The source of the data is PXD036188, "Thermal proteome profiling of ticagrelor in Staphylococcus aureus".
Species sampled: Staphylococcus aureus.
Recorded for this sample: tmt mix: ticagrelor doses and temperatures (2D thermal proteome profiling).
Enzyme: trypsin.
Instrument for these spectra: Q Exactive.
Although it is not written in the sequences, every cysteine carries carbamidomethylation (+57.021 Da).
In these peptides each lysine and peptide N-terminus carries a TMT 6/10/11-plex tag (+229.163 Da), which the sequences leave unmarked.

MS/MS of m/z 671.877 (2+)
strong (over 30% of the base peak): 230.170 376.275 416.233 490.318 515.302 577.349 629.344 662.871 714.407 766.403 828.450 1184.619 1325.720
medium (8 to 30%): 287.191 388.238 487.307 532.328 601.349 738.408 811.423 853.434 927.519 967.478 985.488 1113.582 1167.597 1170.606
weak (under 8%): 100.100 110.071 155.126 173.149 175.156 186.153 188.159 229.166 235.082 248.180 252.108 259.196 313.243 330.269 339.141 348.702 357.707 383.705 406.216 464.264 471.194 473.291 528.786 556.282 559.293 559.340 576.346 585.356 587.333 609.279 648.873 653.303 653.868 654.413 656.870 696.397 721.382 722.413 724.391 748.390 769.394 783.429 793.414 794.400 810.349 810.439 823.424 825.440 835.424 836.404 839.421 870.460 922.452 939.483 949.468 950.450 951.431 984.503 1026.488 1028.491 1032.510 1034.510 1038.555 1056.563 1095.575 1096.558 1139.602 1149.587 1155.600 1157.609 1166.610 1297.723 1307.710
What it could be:
  GEVNHSNK: 0.99
Modified residues: only the fixed ones
Molecular formula: C51[13C]8H97N15[15N]2O18
Cleavages seen: 7 of 7
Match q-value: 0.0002
Species: Staphylococcus aureus
Measured neutral mass: 1341.739 Da
Residues the ladder does not order: none
Interpreted peaks: 376.275: y1 +K, 490.318: y2 +N, 577.349: y3 +S, 714.407: y4 +H, 357.707: y4++, 828.450: y5 +N, 927.519: y6 +V, 464.264: y6++, 1056.563: y7 +E, 528.786: y7++, 287.191: b1 +G, 416.233: b2 +E, 515.302: b3 +V, 629.344: b4 +N, 766.403: b5 +H, 383.705: b5++, 853.434: b6 +S, 967.478: b7 +N, 473.291: y2-NH3, 559.340: y3-H2O, 696.397: y4-H2O, 348.702: y4-H2O++, 810.439: y5-H2O, 811.423: y5-NH3, 406.216: y5-NH3++, 1038.555: y7-H2O, 748.390: b5-H2O, 835.424: b6-H2O, 836.404: b6-NH3, 949.468: b7-H2O, 950.450: b7-NH3, 259.196: a1, 388.238: a2, 487.307: a3, 601.349: a4, 738.408: a5, 825.440: a6, 939.483: a7, 662.871: precursor-H2O++, 252.108: int NH, 339.141: int NHS, 110.071: imm(H), 230.170: intact tag